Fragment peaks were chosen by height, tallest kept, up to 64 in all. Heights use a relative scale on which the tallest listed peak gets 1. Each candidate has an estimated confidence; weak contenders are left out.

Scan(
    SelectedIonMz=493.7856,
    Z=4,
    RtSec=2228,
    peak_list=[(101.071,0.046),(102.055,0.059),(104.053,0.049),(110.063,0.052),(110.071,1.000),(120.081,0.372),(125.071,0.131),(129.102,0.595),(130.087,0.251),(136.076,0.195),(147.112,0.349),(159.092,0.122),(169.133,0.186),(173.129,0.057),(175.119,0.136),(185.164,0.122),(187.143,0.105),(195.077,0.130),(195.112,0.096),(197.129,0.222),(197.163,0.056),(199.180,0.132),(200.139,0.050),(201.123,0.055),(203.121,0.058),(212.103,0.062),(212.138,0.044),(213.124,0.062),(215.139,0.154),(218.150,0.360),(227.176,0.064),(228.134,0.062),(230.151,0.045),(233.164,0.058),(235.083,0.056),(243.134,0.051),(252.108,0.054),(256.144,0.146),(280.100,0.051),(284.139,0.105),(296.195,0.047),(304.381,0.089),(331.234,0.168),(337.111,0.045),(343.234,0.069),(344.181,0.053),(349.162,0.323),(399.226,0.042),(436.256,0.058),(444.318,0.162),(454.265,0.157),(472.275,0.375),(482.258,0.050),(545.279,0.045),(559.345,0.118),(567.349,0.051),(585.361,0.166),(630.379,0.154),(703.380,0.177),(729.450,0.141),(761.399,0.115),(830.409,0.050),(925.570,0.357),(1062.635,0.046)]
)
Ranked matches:
1. KTLEINPNHPVVADLLAK | 0.99
Molecular formula: C89H150N24O26; Calculated mass: 1971.1153 Da; Backbone bonds with an ion: 13 of 17; Protein: Histidine kinase/HSP90-like ATPase domain-containing protein (PCOR1329_LOCUS69504, A0ABN9WQ13); Observed mass: 1971.113 Da; Residues whose order the peaks leave open: K1-T2, N6-N8, P10-V11
Fragment annotation: 110.071 Imm-H; 129.102 y1-H2O; 472.275 b4; 218.150 y2; 925.570 y9; 147.112 y1; 349.162 int. PNH; 130.087 y1-NH3; 197.129 int. PV; 169.133 int. PV-CO; 331.234 y3; 585.361 b5; 444.318 y4; 454.265 b4-H2O; 630.379 y6; 215.139 int. TL; 729.450 y7; 199.180 int. LL-CO; 559.345 y5; 187.143 int. TL-CO; 343.234 b3; 227.176 int. LL; 213.124 b2-NH3; 212.103 int. NP; 228.134 int. IN; 102.055 Imm-E; 201.123 y2-NH3; 252.108 int. NH; 344.181 int. TLE; 567.349 b5-H2O; 243.134 int. LE; 482.258 int. PVVAD; 200.139 y2-H2O; 296.195 int. PVV; 1062.635 y10; 230.151 b2; 545.279 int. PNHPV; 212.138 b2-H2O; 399.226 int. VADL

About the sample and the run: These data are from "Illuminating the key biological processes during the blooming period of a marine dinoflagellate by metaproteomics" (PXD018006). The sample comes from Prorocentrum donghaiense. Sample details: material: cells (field phytoplankton); setting: coastal sea, dinoflagellate bloom area; extract: tryptic peptides, high-pH reversed-phase fraction. Protein cleavage by trypsin. Fragment spectra were generated by HCD and measured on Q Exactive HF.